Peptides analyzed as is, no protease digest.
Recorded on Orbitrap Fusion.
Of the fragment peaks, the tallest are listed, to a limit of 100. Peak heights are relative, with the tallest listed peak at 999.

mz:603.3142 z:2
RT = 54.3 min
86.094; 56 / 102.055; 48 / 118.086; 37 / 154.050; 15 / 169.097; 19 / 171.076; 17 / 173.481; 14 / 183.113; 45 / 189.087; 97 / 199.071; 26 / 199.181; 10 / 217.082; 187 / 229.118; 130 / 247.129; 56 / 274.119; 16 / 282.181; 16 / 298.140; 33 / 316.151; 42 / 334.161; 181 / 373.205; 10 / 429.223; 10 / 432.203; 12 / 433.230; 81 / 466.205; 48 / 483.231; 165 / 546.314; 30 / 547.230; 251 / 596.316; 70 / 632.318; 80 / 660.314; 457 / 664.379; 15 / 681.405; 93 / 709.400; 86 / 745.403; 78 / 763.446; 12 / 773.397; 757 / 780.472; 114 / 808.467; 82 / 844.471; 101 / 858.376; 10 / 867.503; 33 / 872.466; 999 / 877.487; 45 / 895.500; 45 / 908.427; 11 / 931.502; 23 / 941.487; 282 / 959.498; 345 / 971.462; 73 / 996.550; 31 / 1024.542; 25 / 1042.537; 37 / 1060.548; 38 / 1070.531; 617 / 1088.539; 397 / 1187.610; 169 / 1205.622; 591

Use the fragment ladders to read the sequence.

The 2+ precursor ion, m/z 603.3142, has neutral mass 1204.614 Da.

y series read C-terminus first; origin at water plus a proton (19.018):
y1 118.086: +99.068 = V
y2 247.129: +129.043 = E
y3 334.161: +87.032 = S
y4 433.230: +99.069 = V
y5 546.314: +113.084 = L/I
Last y -> MH+ (whole peptide): 659.31 = a stretch of undetermined residues

The b ladder begins at 1.007 (a proton) and is read from the N-terminus:
b 432.203: +431.196 = a stretch of undetermined residues
b 547.230: +115.027 = D
b 660.314: +113.084 = L/I
b 773.397: +113.083 = L/I
b 872.466: +99.069 = V
b 959.498: +87.032 = S
b 1088.539: +129.041 = E
Remainder from the last b ion to MH+ minus water: 99.07 = V

What the steps support is <431.196>DLLVSEV; they leave the rest open. Mass does not tell L from I, so L stands for either.

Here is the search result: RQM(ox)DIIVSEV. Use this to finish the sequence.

431.196: RQM(ox), 431.195 by calculation
Its calculated mass is 1204.612 Da, and the precursor gives 1204.614.

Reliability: almost certain, 99%
Fragment ions:
118.086: y1
247.129: y2
334.161: y3
433.230: y4
546.314: y5
432.203: b3
547.230: b4
660.314: b5
773.397: b6
872.466: b7
959.498: b8
1088.539: b9
229.118: y2-H2O
316.151: y3-H2O
483.231: b4-CH4SO
596.316: b5-CH4SO
709.400: b6-CH4SO
808.467: b7-CH4SO
895.500: b8-CH4SO
941.487: b8-H2O
1024.542: b9-CH4SO
1070.531: b9-H2O
632.318: a5
745.403: a6
844.471: a7
931.502: a8
1060.548: a9
1205.622: precursor
189.087: SE-CO internal
199.071: SE-H2O internal
217.082: SE internal
102.055: immonium E